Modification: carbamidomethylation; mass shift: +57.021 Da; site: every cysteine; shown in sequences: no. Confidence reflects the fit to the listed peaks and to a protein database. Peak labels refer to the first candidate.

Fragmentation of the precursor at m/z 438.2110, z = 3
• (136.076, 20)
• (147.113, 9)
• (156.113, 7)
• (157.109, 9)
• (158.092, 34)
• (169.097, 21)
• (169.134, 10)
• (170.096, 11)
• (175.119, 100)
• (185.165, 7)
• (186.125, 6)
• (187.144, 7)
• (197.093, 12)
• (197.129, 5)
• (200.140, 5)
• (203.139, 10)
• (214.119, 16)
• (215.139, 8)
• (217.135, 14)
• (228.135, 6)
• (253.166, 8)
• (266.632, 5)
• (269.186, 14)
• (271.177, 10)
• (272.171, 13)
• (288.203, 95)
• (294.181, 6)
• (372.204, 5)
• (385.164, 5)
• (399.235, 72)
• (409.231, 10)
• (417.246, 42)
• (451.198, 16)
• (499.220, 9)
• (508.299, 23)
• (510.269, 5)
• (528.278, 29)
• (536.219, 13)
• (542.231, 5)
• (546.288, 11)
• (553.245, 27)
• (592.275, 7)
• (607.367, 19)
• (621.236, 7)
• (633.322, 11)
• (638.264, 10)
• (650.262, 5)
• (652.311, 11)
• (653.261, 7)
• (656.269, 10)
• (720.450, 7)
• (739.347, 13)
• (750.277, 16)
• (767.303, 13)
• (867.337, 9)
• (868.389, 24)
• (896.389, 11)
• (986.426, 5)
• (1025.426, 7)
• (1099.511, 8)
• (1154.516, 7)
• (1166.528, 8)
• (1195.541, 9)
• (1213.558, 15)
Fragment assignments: no assignments
Suggested sequence: not identified

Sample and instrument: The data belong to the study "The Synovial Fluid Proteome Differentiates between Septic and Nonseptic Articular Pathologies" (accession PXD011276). Taxonomy: Equus caballus. Sample details: material: synovial fluid; health: healthy; collection: post mortem, abattoir; extract: ProteoMiner low-abundance protein enrichment, on-bead tryptic digest. Peptides were generated by digestion with trypsin. What were the spectra measured on? Q Exactive.